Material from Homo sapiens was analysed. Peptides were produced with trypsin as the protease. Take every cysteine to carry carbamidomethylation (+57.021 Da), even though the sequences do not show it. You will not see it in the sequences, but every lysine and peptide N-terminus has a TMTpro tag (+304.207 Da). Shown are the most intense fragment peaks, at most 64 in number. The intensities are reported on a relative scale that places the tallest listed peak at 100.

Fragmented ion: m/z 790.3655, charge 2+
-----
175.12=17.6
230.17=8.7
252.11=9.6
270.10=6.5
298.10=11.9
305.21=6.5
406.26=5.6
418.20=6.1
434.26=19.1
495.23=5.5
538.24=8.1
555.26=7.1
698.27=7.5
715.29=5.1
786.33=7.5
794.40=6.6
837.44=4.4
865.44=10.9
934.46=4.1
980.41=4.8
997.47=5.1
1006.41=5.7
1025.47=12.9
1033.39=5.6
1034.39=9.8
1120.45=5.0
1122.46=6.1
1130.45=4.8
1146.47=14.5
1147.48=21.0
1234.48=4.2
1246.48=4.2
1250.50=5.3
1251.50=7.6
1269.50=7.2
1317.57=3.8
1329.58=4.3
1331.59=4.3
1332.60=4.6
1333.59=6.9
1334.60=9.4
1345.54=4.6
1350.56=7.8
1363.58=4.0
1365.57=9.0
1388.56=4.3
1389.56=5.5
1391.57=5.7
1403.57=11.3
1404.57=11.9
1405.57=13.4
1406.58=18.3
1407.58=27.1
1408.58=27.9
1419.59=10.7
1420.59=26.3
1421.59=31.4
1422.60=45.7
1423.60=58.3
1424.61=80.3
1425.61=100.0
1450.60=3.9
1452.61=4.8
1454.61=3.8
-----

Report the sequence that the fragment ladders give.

The neutral mass of the precursor (m/z 790.3655, 2+) is 1578.716 Da.

For the y series, read from the C-terminus and start from water plus a proton (19.018):
y1 175.12: +156.10 = R
y3 418.20: +243.08 = a gap that could be D + Q, or E + N
y4 555.26: +137.06 = H
y5 715.29: +160.03 = C(+57.02)
y6 786.33: +71.04 = A
y8 1033.39: +247.06 = a gap that could be C(+57.02) + S
y9 1146.47: +113.08 = L/I
From: last y ion; to: whole peptide (MH+); difference: 433.25 = E with the terminal +304.21

b ladder, read from the N-terminal end, beginning with a proton (1.007):
b1 434.26: +433.25 = E with the terminal +304.21
b? 794.40: +360.14 = a gap, left open
b? 865.44: +71.04 = A
b? 1025.47: +160.03 = C(+57.02)

The steps fix EL(247.06 Da)ACH(243.08 Da)R, where a mass stands for residues that they leave open. Leu and Ile weigh the same, so both are written L.

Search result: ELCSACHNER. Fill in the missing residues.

247.06 Da is C[Carbamidomethyl]S, whose residues add up to 247.063.
243.08 Da is NE, whose residues add up to 243.086.
The whole peptide comes to 1578.720 Da, against 1578.716 measured.

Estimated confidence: confident, 99%
Assignments:
175.12 y1
305.21 cleaved tag
406.26 a1
418.20 y3
434.26 b1
538.24 y4-NH3
555.26 y4
698.27 y5-NH3
715.29 y5
786.33 y6
794.40 b4
837.44 a5
865.44 b5
997.47 a6
1025.47 b6
1033.39 y8
1146.47 y9